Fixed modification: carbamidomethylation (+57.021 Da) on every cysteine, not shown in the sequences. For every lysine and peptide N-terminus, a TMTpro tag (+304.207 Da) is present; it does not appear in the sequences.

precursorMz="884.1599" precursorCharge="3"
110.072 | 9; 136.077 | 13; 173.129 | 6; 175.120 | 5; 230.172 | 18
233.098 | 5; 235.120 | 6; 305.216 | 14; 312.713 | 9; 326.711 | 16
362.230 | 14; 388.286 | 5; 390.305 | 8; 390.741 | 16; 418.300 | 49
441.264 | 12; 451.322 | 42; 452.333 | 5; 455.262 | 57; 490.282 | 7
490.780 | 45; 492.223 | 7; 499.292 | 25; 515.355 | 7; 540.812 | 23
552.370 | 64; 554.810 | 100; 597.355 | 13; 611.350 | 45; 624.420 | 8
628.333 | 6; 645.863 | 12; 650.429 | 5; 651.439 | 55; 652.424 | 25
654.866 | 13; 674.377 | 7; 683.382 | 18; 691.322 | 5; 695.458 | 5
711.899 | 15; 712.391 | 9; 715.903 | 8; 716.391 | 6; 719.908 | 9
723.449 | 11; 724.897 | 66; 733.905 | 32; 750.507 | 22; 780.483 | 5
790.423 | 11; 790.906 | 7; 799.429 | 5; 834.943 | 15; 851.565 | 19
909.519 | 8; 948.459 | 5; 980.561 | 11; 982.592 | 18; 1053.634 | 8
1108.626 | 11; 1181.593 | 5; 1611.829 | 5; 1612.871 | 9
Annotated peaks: 451.322 [y(1)] | 552.370 [y(2)] | 651.439 [y(3)] | 750.507 [y(4)] | 851.565 [y(5)] | 982.592 [y(6)] | 1053.634 [y(7)] | 418.300 [b(1)] | 515.355 [b(2)] | 652.424 [b(3)] | 326.711 [b(3) 2+] | 723.449 [b(4)] | 362.230 [b(4) 2+] | 780.483 [b(5)] | 390.741 [b(5) 2+] | 909.519 [b(6)] | 455.262 [b(6) 2+] | 980.561 [b(7)] | 490.780 [b(7) 2+] | 1108.626 [b(8)] | 554.810 [b(8) 2+] | 611.350 [b(9) 2+] | 654.866 [b(10) 2+] | 683.382 [b(11) 2+] | 733.905 [b(12) 2+] | 799.429 [b(13) 2+] | 834.943 [b(14) 2+] | 645.863 [b(10)-H2O 2+] | 674.377 [b(11)-H2O 2+] | 724.897 [b(12)-H2O 2+] | 790.423 [b(13)-H2O 2+] | 790.906 [b(13)-NH3 2+] | 390.305 [a(1)] | 624.420 [a(3)] | 695.458 [a(4)] | 233.098 [int(TM)] | 235.120 [int(PH)] | 492.223 [int(PHAGE)] | 110.072 [imm. H] | 305.216 [tag ion]
Match: LPHAGEAQLSGTMAMTVVTK
Probability correct: 0.99
Lower-ranked matches: nothing close
PTMs: only the fixed ones; Formula: C103[13C]14H198N26[15N]4O34S2; Error: +3.7 ppm; Explained intensity: 80%; Cleavages seen: 19 of 19; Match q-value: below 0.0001; Protein: Phosphofurin acidic cluster sorting protein 1 (Pacs1, Q8K212); Protein positions: 859-878; Precursor neutral mass: 2649.458 Da; Residues the ladder does not order: none

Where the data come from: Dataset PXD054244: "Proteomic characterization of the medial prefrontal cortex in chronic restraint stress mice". Organism: Mus musculus. Experimental condition: material: medial prefrontal cortex. Digestion: trypsin. Measurements were performed with Orbitrap Fusion Lumos as the instrument.